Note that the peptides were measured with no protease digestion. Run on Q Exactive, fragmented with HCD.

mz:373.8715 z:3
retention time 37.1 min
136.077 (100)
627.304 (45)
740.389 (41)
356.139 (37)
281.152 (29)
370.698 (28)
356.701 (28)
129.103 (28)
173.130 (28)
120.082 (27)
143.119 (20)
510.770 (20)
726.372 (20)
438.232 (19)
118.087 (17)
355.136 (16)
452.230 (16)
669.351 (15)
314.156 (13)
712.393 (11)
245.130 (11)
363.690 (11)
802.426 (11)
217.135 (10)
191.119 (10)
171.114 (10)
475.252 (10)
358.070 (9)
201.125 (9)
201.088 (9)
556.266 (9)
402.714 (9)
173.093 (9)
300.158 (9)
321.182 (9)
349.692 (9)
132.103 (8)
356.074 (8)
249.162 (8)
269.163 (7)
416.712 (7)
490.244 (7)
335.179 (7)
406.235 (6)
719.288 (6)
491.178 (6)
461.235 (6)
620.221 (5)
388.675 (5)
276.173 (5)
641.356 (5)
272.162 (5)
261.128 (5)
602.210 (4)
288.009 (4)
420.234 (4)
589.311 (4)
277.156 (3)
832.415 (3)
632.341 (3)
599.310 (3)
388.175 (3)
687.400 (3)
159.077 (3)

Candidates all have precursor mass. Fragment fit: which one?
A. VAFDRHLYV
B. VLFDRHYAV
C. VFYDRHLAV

A.

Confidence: almost certain
Fragment ions: 118.087 (y1) | 120.082 (Imm-F) | 136.077 (Imm-Y) | 143.119 (a2) | 171.114 (b2) | 281.152 (y2) | 363.690 (b6(2+)) | 420.234 (b7(2+)) | 475.252 (y7(2+)) | 490.244 (AFDR internal) | 510.770 (y8(2+)) | 556.266 (FDRH internal) | 589.311 (b5) | 687.400 (y5) | 726.372 (b6) | 802.426 (y6)